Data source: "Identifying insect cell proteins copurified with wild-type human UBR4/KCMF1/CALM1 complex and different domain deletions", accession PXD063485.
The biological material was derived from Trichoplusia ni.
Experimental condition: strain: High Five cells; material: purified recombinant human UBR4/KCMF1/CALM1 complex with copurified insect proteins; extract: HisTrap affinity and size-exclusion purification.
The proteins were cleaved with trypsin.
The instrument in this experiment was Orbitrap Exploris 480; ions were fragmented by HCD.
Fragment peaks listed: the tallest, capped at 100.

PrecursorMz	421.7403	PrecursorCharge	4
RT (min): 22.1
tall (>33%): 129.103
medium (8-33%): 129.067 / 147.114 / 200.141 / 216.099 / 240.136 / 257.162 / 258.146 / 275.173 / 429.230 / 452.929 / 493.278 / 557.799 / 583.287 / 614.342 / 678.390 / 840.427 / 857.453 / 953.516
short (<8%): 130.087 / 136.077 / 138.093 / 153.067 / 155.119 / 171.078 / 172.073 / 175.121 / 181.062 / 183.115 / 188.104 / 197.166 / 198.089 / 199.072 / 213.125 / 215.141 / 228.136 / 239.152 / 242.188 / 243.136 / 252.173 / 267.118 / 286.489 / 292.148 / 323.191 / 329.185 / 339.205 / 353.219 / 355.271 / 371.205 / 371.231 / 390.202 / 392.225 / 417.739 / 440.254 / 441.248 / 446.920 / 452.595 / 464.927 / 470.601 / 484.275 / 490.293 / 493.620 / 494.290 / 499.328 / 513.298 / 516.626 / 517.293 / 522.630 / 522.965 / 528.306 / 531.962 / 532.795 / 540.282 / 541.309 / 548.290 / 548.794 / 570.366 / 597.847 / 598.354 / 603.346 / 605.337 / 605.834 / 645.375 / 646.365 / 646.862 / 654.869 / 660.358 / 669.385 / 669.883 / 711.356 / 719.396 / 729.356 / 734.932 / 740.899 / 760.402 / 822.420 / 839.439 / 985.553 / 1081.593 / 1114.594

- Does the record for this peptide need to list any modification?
  Modifications to report: none.

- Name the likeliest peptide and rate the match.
  TNIKIEKPDRVDQK, 99%

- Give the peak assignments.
  y_1-H2O (129.103) | y_1-NH3 (130.087) | y_2++ (138.093) | y_1 (147.114) | a_2 (188.104) | b_2-H2O (198.089) | b_2-NH3 (199.072) | internal NI-CO (200.141) | internal IE-CO (215.141) | b_2 (216.099) | internal NI (228.136) | internal IK (242.188) | internal IE (243.136) | y_2-H2O (257.162) | y_2-NH3 (258.146) | y_2 (275.173) | y_7+++ (286.489) | y_5++ (323.191) | b_3 (329.185) | internal KIE-H2O (353.219) | internal IKI (355.271) | internal DRV (371.205) | internal KIE (371.231) | y_3 (390.202) | y_7++ (429.230) | b_4-NH3 (440.254) | y_11+++ (452.595) | y_11+++ isotope (452.929) | b_12+++ (470.601) | y_8-H2O++ (484.275) | y_12+++ (490.293) | y_8++ (493.278) | internal KIEK (499.328) | y_13+++ (528.306) | y_9-H2O++ (548.794) | y_9++ (557.799) | b_5 (570.366) | internal PDRVD (583.287) | b_10++ (598.354) | y_10-H2O++ (605.337) | y_10-NH3++ (605.834) | y_10++ (614.342) | y_5 (645.375) | y_11-H2O++ (669.385) | y_11-NH3++ (669.883) | y_11++ (678.390) | y_12++ (734.932) | y_6 (760.402) | y_7-H2O (839.439) | y_7-NH3 (840.427) | y_7 (857.453) | y_8 (985.553) | y_9 (1114.594)